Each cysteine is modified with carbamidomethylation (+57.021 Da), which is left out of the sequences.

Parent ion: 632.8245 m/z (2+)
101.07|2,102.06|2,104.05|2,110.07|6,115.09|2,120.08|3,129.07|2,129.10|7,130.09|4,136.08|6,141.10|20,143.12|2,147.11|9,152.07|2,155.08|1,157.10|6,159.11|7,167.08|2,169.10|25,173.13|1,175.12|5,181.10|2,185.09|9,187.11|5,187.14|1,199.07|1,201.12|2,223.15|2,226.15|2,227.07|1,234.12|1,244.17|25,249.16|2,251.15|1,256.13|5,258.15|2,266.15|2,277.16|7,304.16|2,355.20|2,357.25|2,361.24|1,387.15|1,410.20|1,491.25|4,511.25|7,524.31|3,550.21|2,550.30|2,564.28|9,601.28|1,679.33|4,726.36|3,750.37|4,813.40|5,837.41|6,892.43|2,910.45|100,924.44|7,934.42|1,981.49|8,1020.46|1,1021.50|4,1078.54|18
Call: VSPAPSSDYTLK
Confidence: 0.99
Chemical formula: C56H89N13O20
Calculated mass: 1263.6347 Da
Error: -0.2 ppm
Bonds covered: 8 of 11
Residues the ladder does not order: V1-S2, S7-D8, T10-L11
Explained peaks:
147.11 → y1 +K
361.24 → y3 +TL
524.31 → y4 +Y
726.36 → y6 +SD
813.40 → y7 +S
910.45 → y8 +P
981.49 → y9 +A
491.25 → y9²⁺
1078.54 → y10 +P
187.11 → b2 +VS
355.20 → b4 +PA
129.10 → y1-H2O
130.09 → y1-NH3
892.43 → y8-H2O
169.10 → b2-H2O
266.15 → b3-H2O
159.11 → a2
157.10 → internal SP-CO
167.08 → internal SP-H2O
185.09 → internal SP
256.13 → internal SPA
387.15 → internal PSSD
550.21 → internal PSSDY
136.08 → imm(Y)

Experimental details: The sample was taken from Danio rerio. Recorded for this sample: material: larval heads. Proteins were subjected to digestion with trypsin. Spectra from Q Exactive. Where isotope peaks gave a fragment's charge, it was converted to its singly charged m/z.